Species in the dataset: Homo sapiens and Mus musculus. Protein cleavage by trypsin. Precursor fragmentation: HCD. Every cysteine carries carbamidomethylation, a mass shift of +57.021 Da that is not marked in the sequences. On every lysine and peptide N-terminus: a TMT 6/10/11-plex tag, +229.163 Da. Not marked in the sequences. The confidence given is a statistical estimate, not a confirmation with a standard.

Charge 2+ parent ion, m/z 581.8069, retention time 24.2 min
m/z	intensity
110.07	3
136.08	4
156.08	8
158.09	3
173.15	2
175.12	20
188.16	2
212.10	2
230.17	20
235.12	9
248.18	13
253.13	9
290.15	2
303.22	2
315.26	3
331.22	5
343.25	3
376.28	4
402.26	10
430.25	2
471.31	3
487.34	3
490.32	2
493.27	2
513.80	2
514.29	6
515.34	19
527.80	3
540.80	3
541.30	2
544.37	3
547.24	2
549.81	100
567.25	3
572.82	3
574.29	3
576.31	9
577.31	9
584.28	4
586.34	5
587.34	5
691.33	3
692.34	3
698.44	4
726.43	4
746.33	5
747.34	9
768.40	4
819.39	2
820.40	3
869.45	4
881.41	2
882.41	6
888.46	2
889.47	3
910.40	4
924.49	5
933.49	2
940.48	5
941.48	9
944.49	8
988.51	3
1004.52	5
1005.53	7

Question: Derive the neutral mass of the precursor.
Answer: With 1.00728 as the proton mass, (m/z − 1.00728) × 2 = 1161.599 Da.

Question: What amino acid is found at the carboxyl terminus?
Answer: The residue is arginine (R).

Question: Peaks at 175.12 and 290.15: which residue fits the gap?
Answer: The gap is 115.03, which matches aspartate (D), residue mass 115.03.

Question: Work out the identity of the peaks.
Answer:
175.12,y1+
290.15,y2+
331.22,b1+
402.26,b2+
515.34,b3+
726.43,b5+
158.09,y1-NH3+
584.28,y5-CH4SO+
768.40,y7-CH4SO+
303.22,a1+
487.34,a3+
698.44,a5+
549.81,precursor-CH4SO++
230.17,whole tag

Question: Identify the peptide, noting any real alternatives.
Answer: TALPNM(ox)DR
Match probability: 0.90
Other candidates: TAIPNM(ox)DR [0.10]
These differ only by I and L, which have the same mass.